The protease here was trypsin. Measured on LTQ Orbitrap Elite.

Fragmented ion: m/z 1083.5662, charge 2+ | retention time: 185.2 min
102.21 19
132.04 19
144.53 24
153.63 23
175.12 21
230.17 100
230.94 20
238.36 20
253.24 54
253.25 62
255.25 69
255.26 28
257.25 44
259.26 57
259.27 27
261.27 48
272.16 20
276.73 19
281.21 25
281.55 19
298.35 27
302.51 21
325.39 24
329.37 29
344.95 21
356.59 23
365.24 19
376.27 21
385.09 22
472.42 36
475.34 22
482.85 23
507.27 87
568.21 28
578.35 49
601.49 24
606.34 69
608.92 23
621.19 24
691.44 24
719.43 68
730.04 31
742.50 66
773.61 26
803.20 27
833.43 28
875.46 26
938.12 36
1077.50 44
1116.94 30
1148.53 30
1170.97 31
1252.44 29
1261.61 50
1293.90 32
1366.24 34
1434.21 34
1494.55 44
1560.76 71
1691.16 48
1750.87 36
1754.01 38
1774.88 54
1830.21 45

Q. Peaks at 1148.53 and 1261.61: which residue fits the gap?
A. That is a gap of 113.08, so it matches leucine or isoleucine (L/I) (residue mass 113.08).

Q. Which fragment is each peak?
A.
m/z 175.12: y1+
m/z 833.43: y7+
m/z 1077.50: y9+
m/z 1148.53: y10+
m/z 1261.61: y11+
m/z 1560.76: y13+
m/z 507.27: b2+
m/z 606.34: b3+
m/z 719.43: b4+
m/z 365.24: a1+
m/z 578.35: a3+
m/z 691.44: a4+
m/z 230.17: whole tag

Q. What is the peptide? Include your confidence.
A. (+229.16)-YNVLWIADEVQTGLC(+57.02)R
Reliability: 0.99

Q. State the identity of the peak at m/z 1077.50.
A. The peak at m/z 1077.50 belongs to y9+, i.e. the last 9 residues (DEVQTGLCR), charge 1+.

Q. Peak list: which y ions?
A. y1, y7, y9, y10, y11 and y13.

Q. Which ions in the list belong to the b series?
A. b2, b3 and b4.